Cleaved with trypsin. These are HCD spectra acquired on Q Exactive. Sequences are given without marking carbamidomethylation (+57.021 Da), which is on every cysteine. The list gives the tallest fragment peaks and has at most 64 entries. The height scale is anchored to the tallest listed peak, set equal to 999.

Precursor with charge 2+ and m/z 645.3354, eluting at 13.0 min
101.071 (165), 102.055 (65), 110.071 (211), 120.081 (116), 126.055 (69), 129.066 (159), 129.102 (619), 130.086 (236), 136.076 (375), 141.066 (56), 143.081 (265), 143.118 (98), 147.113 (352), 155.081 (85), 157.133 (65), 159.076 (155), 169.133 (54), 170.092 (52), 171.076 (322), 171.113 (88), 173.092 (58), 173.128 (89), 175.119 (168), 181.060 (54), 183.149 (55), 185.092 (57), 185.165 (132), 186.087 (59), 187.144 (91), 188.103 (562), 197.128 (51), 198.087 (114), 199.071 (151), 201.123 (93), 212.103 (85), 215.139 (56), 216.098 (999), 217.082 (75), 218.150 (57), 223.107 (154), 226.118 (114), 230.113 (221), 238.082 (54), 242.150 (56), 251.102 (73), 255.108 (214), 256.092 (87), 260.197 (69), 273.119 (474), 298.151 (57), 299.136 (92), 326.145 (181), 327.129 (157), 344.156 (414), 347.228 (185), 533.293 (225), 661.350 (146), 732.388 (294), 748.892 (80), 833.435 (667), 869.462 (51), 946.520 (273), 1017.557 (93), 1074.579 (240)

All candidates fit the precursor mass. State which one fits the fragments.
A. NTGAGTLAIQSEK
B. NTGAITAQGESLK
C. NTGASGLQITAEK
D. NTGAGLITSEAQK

Choice B, NTGAITAQGESLK. The counts of b and y ions that match are 7 for A, 13 for B, 7 for C and 7 for D.

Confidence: confident, 99%
Peaks accounted for:
101.071: imm. Q
102.055: imm. E
129.066: GA internal
129.102: y1-H2O
130.086: y1-NH3
141.066: TG-H2O internal
147.113: y1
155.081: TA-H2O internal
159.076: TG internal
173.092: TA internal
173.128: SL-CO internal
186.087: QG internal
187.144: IT-CO internal
188.103: a2
197.128: IT-H2O internal
198.087: b2-H2O
199.071: b2-NH3
201.123: SL internal
212.103: TGA-H2O internal
215.139: IT internal
216.098: b2
217.082: ES internal
230.113: TGA internal
242.150: GAI internal
255.108: b3-H2O
256.092: b3-NH3
260.197: y2
273.119: b3
326.145: b4-H2O
327.129: b4-NH3
344.156: b4
347.228: y3
533.293: y5
661.350: y6
732.388: y7
833.435: y8
946.520: y9
1017.557: y10
1074.579: y11